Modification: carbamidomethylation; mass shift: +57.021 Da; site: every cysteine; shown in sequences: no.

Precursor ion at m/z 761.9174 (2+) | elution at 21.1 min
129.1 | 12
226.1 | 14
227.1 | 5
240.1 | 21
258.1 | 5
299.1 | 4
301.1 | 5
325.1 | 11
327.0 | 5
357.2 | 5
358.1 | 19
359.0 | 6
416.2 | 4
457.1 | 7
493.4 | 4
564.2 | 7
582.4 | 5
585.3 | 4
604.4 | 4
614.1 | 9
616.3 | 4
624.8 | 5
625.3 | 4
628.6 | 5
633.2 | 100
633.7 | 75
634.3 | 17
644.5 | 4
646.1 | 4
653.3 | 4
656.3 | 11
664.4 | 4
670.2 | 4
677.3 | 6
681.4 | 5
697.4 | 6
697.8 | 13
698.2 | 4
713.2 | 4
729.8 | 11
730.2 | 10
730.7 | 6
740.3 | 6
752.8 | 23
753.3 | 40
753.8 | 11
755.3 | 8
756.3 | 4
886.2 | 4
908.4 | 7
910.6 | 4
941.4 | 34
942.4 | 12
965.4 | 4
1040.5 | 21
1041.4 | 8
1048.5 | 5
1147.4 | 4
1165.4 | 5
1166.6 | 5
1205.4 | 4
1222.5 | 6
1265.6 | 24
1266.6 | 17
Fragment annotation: 301.1 -> y3 +PGK; 358.1 -> y4 +G; 457.1 -> y5 +V; 585.3 -> y6 +Q; 656.3 -> y7 +A; 755.3 -> y8 +V; 941.4 -> y10 +GE; 1040.5 -> y11 +V; 1265.6 -> y13 +PQ; 633.2 -> y13++; 697.8 -> y14++ +K; 258.1 -> b2 +EK; 582.4 -> b5 +PQV; 1165.4 -> b11; 1222.5 -> b12 +G; 129.1 -> y1-H2O; 240.1 -> b2-H2O; 564.2 -> b5-H2O; 1048.5 -> b10-H2O; 740.3 -> a7; 753.3 -> prec-H2O++; 359.0 -> y4 iso1; 756.3 -> y8 iso1; 942.4 -> y10 iso1; 1041.4 -> y11 iso1; 1266.6 -> y13 iso1
ID: EKPQVGEVAQVGPGK (confidence 99%)
Chemical formula: C66H111N19O22
Monoisotopic mass: 1521.8151 Da
Mass error: +3.4 ppm
Intensity explained: 56%
Bonds covered: 10 of 14
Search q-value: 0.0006
Observed mass: 1521.820 Da
Order taken from the database: P3-Q4, G6-E7, P13-K15

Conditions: Proteins were digested with trypsin. MS used: Orbitrap Fusion. Fragment tolerance: 0.5 m/z.